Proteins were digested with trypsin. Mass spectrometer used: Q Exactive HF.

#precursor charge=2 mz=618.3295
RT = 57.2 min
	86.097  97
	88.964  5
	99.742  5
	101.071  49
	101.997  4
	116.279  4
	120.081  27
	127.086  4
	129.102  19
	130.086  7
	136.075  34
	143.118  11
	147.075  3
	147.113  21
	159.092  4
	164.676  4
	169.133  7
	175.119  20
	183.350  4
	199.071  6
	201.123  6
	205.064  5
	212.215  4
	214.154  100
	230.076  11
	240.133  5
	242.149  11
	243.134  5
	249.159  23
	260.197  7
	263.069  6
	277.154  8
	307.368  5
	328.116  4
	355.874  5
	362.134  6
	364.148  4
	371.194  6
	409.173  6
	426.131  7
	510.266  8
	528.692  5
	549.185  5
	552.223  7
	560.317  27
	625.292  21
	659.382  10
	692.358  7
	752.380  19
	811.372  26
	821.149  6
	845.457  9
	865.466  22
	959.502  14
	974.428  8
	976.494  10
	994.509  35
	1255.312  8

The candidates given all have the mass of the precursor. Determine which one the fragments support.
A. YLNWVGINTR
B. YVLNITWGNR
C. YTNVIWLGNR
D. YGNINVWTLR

The answer is A.

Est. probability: 0.99
Fragment matches: 175.119: y1 | 560.317: y5 | 659.382: y6 | 845.457: y7 | 959.502: y8 | 277.154: b2 | 249.159: a2 | 86.097: imm(L/I) | 136.075: imm(Y) | 159.092: imm(W)
Another precursor seems to contribute: M(ox)DYWDSFTR, 2+, precursor 618.75. Ions: 263.069: b2 | 426.131: b3 | 510.266: y4 | 625.292: y5 | 811.372: y6 | 974.428: y7